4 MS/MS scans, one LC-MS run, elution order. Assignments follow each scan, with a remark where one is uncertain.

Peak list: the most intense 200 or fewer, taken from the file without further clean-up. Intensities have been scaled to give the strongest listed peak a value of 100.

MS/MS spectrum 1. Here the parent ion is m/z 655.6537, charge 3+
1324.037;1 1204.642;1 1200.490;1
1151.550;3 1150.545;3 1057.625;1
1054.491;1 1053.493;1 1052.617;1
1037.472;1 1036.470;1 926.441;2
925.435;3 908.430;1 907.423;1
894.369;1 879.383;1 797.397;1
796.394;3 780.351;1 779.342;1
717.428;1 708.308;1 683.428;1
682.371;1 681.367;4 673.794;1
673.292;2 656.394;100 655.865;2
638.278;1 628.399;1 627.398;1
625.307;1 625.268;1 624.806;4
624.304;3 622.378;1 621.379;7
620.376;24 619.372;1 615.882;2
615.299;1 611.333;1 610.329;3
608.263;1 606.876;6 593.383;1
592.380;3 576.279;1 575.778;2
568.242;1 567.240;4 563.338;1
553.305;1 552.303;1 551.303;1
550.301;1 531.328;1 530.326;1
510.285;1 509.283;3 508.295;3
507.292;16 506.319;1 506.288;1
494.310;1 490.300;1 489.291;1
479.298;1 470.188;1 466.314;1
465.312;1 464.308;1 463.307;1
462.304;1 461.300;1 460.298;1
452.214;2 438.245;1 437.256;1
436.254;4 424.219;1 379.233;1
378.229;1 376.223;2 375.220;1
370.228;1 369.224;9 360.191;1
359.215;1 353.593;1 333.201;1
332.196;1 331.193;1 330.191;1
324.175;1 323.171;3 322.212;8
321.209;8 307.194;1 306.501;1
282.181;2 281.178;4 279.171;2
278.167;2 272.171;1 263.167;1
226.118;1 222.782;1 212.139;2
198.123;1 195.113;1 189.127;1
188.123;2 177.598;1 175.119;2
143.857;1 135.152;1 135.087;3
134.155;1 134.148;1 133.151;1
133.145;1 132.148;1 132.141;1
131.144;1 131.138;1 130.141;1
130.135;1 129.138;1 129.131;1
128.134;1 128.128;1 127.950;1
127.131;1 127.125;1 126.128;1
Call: [TMTpro]-MALPPQEDATAS[Phospho]PPR, 0.99
Formula: C75[13C]7H135N20[15N]2O29PS; Calculated mass: 1963.9399 Da; Protein match: Serine/arginine repetitive matrix protein 2 (SRRM2, Q9UQ35)
Peak labels: 126.128 = reporter ion, 127.125 = reporter ion, 127.131 = reporter ion, 128.128 = reporter ion, 128.134 = reporter ion, 129.131 = reporter ion, 129.138 = reporter ion, 130.135 = reporter ion, 130.141 = reporter ion, 131.138 = reporter ion, 131.144 = reporter ion, 132.141 = reporter ion, 132.148 = reporter ion, 133.145 = reporter ion, 133.151 = reporter ion, 134.148 = reporter ion, 134.155 = reporter ion, 135.152 = reporter ion, 175.119 = y1, 195.113 = int PP, 198.123 = int PQ-CO, 226.118 = int PQ, 272.171 = y2, 282.181 = int ALP, 323.171 = int PPQ, 324.175 = int PPQ isotope, 369.224 = y3, 370.228 = y3 isotope, 379.233 = int ALPP, 436.254 = b1, 437.256 = b1 isotope, 438.245 = y4-H3PO4, 452.214 = int PPQE, 470.188 = int PQED, 479.298 = a2, 507.292 = b2, 508.295 = b2 isotope, 509.283 = y5-H3PO4, 510.285 = y5-H3PO4 isotope, 567.240 = y10-H2O++, 575.778 = y11-H3PO4++, 576.279 = y11-H3PO4++ isotope, 592.380 = a3, 593.383 = a3 isotope, 610.329 = y6-H3PO4, 611.333 = y6-H3PO4 isotope, 620.376 = b3, 621.379 = b3 isotope, 622.378 = b3 2nd isotope, 624.304 = y12-H3PO4++, 624.806 = y12-H3PO4++ isotope, 625.307 = y12-H3PO4++ 2nd isotope, 638.278 = int PPQEDA, 673.292 = y12++, 673.794 = y12++ isotope, 681.367 = y7-H3PO4, 682.371 = y7-H3PO4 isotope, 708.308 = y6, 717.428 = b4, 779.342 = y7, 780.351 = y7 isotope, 796.394 = y8-H3PO4, 797.397 = y8-H3PO4 isotope, 894.369 = y8, 925.435 = y9-H3PO4, 926.441 = y9-H3PO4 isotope, 1053.493 = y10-H3PO4, 1054.491 = y10-H3PO4 isotope, 1150.545 = y11-H3PO4, 1151.550 = y11-H3PO4 isotope

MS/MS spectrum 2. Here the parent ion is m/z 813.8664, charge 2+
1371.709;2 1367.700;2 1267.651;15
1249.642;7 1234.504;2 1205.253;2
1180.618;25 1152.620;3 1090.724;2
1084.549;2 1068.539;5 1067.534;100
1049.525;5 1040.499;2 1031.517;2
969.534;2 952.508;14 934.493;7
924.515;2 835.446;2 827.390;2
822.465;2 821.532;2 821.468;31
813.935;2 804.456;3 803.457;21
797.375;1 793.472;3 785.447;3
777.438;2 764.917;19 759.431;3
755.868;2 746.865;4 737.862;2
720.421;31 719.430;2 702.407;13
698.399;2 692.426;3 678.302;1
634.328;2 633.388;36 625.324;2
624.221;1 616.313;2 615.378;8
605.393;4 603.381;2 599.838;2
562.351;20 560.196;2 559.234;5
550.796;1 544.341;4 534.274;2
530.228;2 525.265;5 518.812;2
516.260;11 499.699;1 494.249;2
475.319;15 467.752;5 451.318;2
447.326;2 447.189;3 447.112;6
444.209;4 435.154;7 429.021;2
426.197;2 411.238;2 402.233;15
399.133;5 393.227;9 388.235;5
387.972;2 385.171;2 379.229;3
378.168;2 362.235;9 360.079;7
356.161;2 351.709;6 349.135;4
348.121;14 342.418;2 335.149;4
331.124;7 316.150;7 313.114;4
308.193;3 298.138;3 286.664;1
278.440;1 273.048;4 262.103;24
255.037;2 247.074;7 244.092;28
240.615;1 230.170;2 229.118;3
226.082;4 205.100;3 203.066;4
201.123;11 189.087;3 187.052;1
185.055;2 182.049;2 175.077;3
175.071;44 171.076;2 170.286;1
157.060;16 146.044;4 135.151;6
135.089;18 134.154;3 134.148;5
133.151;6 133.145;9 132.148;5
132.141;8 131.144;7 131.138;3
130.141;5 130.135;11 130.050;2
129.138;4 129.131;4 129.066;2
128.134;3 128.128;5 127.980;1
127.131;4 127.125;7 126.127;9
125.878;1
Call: [TMTpro]-GLSASTMDLSSSS[Phospho], 0.60 / [TMTpro]-GLSASTMDLSSS[Phospho]S, 0.40
These differ only in where the modification sits.
Protein match: Kinesin light chain 4 (KLC4, Q9NSK0)
Peak labels for the leading candidate: 126.127 = reporter ion, 127.125 = reporter ion, 127.131 = reporter ion, 128.128 = reporter ion, 128.134 = reporter ion, 129.131 = reporter ion, 129.138 = reporter ion, 130.135 = reporter ion, 130.141 = reporter ion, 131.138 = reporter ion, 131.144 = reporter ion, 132.141 = reporter ion, 132.148 = reporter ion, 133.145 = reporter ion, 133.151 = reporter ion, 134.148 = reporter ion, 134.154 = reporter ion, 135.151 = reporter ion, 171.076 = int ST-H2O, 175.071 = y2-H3PO4, 189.087 = int ST, 201.123 = int LS, 229.118 = int DL, 247.074 = int MD, 255.037 = y2-H2O, 262.103 = y3-H3PO4, 273.048 = y2, 298.138 = int DLS-H2O, 316.150 = int DLS, 348.121 = int TMD, 349.135 = y4-H3PO4, 360.079 = y3, 362.235 = b1, 435.154 = int STMD, 447.112 = y4, 447.189 = int MDLS, 447.326 = a2, 475.319 = b2, 544.341 = b3-H2O, 560.196 = y5, 562.351 = b3, 605.393 = a4, 615.378 = b4-H2O, 633.388 = b4, 692.426 = a5, 702.407 = b5-H2O, 720.421 = b5, 793.472 = a6, 803.457 = b6-H2O, 804.456 = b6-H2O isotope, 821.468 = b6, 822.465 = b6 isotope, 924.515 = a7, 934.493 = b7-H2O, 952.508 = b7, 1049.525 = b8-H2O, 1067.534 = b8, 1068.539 = b8 isotope, 1152.620 = a9, 1180.618 = b9, 1249.642 = b10-H2O, 1267.651 = b10

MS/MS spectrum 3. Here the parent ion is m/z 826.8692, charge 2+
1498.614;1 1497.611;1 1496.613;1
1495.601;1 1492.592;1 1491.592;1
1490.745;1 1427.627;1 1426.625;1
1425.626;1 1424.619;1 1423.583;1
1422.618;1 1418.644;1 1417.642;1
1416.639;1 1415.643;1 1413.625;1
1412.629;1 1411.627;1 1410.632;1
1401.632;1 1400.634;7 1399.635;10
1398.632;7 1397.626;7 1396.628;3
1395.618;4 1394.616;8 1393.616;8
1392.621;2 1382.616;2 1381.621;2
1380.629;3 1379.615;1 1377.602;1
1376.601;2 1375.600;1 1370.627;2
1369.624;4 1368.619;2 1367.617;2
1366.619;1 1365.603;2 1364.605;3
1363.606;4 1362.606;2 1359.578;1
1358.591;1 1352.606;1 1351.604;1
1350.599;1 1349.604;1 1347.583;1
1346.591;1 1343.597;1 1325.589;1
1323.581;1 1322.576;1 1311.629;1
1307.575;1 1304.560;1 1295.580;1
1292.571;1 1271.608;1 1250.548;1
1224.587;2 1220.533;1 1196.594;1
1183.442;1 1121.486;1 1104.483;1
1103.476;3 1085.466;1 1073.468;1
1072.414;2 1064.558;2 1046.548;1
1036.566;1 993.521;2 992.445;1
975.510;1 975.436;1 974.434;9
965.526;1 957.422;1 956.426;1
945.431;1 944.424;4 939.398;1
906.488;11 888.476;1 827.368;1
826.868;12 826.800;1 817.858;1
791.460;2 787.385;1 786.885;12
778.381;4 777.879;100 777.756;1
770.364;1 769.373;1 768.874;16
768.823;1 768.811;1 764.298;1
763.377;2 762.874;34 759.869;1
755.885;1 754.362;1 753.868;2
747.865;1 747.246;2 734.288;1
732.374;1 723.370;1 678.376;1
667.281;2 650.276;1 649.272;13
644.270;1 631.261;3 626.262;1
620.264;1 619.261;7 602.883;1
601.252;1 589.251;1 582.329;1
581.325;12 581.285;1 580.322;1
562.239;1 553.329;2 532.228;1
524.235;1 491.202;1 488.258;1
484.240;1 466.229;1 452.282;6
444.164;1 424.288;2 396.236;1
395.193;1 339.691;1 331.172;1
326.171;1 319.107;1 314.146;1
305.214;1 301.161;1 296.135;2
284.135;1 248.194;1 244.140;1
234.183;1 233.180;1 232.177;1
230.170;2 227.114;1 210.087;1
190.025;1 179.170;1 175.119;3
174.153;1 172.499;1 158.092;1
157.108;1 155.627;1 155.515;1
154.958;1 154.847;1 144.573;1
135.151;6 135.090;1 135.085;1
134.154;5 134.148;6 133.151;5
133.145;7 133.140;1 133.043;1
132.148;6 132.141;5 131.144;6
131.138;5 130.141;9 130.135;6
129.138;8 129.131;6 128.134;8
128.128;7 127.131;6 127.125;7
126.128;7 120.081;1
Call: [TMTpro]-FEPLDSAC[Carbamidomethyl]SS[Phospho]R, 0.80 / [TMTpro]-FEPLDSAC[Carbamidomethyl]S[Phospho]SR, 0.15
These differ only in where the modification sits.
Protein match: BLOC-2 complex member HPS5 (HPS5, Q9UPZ3)
Peak labels for the leading candidate: 120.081 = immonium F, 126.128 = reporter ion, 127.125 = reporter ion, 127.131 = reporter ion, 128.128 = reporter ion, 128.134 = reporter ion, 129.131 = reporter ion, 129.138 = reporter ion, 130.135 = reporter ion, 130.141 = reporter ion, 131.138 = reporter ion, 131.144 = reporter ion, 132.141 = reporter ion, 132.148 = reporter ion, 133.043 = immonium C(cam), 133.140 = reporter ion, 133.145 = reporter ion, 133.151 = reporter ion, 134.148 = reporter ion, 134.154 = reporter ion, 135.151 = reporter ion, 157.108 = y1-H2O, 158.092 = y1-NH3, 175.119 = y1, 244.140 = y2-H3PO4, 305.214 = cleaved tag, 319.107 = int SAC[Carbamidomethyl], 326.171 = int PLD, 331.172 = y3-H3PO4, 424.288 = a1, 452.282 = b1, 484.240 = int PLDSA, 491.202 = y4-H3PO4, 553.329 = a2, 562.239 = y5-H3PO4, 581.325 = b2, 582.329 = b2 isotope, 644.270 = int PLDSAC[Carbamidomethyl], 649.272 = y6-H3PO4, 650.276 = y6-H3PO4 isotope, 678.376 = b3, 747.246 = y6, 764.298 = y7-H3PO4, 777.879 = parent-H3PO4++, 778.381 = parent-H3PO4++ isotope, 791.460 = b4, 817.858 = parent-H2O++, 826.868 = parent++, 827.368 = parent++ isotope, 888.476 = b5-H2O, 906.488 = b5, 965.526 = a6, 974.434 = y9-H3PO4, 975.436 = y9-H3PO4 isotope, 975.510 = b6-H2O, 993.521 = b6, 1036.566 = a7, 1046.548 = b7-H2O, 1064.558 = b7, 1072.414 = y9, 1103.476 = y10-H3PO4, 1104.483 = y10-H3PO4 isotope, 1183.442 = y10-H2O, 1196.594 = a8, 1224.587 = b8, 1311.629 = b9, 1380.629 = b10-H3PO4, 1381.621 = b10-H3PO4 isotope, 1382.616 = b10-H3PO4 2nd isotope

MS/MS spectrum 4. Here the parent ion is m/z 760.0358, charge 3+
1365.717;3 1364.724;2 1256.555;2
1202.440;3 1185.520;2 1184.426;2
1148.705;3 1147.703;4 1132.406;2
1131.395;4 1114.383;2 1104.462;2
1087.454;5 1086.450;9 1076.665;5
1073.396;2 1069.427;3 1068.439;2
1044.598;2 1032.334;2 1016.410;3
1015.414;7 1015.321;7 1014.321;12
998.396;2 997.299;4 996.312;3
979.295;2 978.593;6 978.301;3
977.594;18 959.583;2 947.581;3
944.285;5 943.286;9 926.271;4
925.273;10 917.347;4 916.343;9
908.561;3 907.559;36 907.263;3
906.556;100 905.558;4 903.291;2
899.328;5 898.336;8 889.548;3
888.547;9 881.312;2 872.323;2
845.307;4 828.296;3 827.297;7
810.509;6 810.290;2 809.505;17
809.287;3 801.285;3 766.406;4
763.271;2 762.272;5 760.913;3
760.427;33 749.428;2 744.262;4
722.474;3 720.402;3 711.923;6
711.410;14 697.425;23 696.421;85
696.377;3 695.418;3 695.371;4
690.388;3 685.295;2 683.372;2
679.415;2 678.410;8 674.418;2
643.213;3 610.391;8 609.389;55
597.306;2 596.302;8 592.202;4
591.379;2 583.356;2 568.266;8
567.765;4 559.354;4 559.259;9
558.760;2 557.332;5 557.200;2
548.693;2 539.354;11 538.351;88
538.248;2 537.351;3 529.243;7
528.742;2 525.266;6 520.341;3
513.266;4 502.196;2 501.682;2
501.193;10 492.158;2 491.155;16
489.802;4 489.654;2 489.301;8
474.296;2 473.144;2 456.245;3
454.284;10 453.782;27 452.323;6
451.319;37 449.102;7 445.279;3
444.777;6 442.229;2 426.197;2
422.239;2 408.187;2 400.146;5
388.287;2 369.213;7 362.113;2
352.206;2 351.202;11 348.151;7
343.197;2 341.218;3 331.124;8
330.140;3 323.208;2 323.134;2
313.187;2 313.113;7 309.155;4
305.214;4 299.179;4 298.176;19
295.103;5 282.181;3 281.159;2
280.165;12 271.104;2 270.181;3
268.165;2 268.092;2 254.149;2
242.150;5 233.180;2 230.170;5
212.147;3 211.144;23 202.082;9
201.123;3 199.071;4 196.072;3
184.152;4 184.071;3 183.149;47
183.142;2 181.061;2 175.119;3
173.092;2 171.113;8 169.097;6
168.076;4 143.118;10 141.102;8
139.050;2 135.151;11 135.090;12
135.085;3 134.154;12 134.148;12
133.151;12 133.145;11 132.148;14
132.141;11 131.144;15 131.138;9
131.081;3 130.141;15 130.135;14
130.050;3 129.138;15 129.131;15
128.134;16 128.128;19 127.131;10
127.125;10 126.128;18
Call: [Acetyl]-SSNC[Carbamidomethyl]TS[Phospho]TTAVAVAPLSASK[TMTpro], 0.75 / [Acetyl]-SSNC[Carbamidomethyl]TST[Phospho]TAVAVAPLSASK[TMTpro], 0.20
These differ only in where the modification sits.
Protein match: Phosphatidylinositol 5-phosphate 4-kinase type-2 beta (PIP4K2B, P78356)
Peak labels for the leading candidate: 126.128 = reporter ion, 127.125 = reporter ion, 127.131 = reporter ion, 128.128 = reporter ion, 128.134 = reporter ion, 129.131 = reporter ion, 129.138 = reporter ion, 130.135 = reporter ion, 130.141 = reporter ion, 131.138 = reporter ion, 131.144 = reporter ion, 132.141 = reporter ion, 132.148 = reporter ion, 133.145 = reporter ion, 133.151 = reporter ion, 134.148 = reporter ion, 134.154 = reporter ion, 135.151 = reporter ion, 141.102 = int AP-CO, 143.118 = int AV-CO, 169.097 = int AP, 171.113 = int AV, 173.092 = int TA, 183.149 = int PL-CO, 184.071 = int SN-H2O, 184.152 = int PL-CO isotope, 199.071 = b2-H2O, 201.123 = int LS, 202.082 = int SN, 211.144 = int PL, 212.147 = int PL isotope, 242.150 = int AVA, 268.165 = int VAP, 270.181 = int VAV, 280.165 = int PLS-H2O, 282.181 = int APL, 298.176 = int PLS, 299.179 = int PLS isotope, 305.214 = cleaved tag, 313.113 = b3-H2O, 331.124 = b3, 341.218 = int AVAV, 343.197 = int TAVA, 362.113 = int SNC[Carbamidomethyl], 369.213 = int APLS, 444.777 = y6-H2O++, 445.279 = y6-H2O++ isotope, 451.319 = y1, 452.323 = y1 isotope, 453.782 = y6++, 454.284 = y6++ isotope, 456.245 = int PLSAS, 473.144 = b4-H2O, 489.301 = y7++, 489.802 = y7++ isotope, 491.155 = b4, 492.158 = b4 isotope, 520.341 = y2-H2O, 538.351 = y2, 539.354 = y2 isotope, 591.379 = y3-H2O, 592.202 = b5, 609.389 = y3, 610.391 = y3 isotope, 678.410 = y4-H2O, 679.415 = y4-H2O isotope, 696.421 = y4, 697.425 = y4 isotope, 762.272 = b7-H3PO4, 763.271 = b7-H3PO4 isotope, 809.505 = y5, 810.509 = y5 isotope, 888.547 = y6-H2O, 889.548 = y6-H2O isotope, 906.556 = y6, 907.559 = y6 isotope, 908.561 = y6 2nd isotope, 943.286 = b8-H2O, 944.285 = b8-H2O isotope, 959.583 = y7-H2O, 977.594 = y7, 978.593 = y7 isotope, 1014.321 = b9-H2O, 1015.321 = b9-H2O isotope, 1032.334 = b9, 1076.665 = y8, 1104.462 = b11-H3PO4, 1114.383 = b10-NH3, 1131.395 = b10, 1132.406 = b10 isotope, 1147.703 = y9, 1148.705 = y9 isotope, 1184.426 = b11-H2O, 1202.440 = b11

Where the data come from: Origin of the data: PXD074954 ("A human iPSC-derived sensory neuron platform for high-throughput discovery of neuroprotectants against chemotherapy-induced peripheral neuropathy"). Species: Homo sapiens. Sample details: run type: fraction series; extract: Fe-NTA phosphopeptide enrichment; fraction: 16. The digesting enzyme was trypsin. Acquired on Orbitrap Ascend with HCD.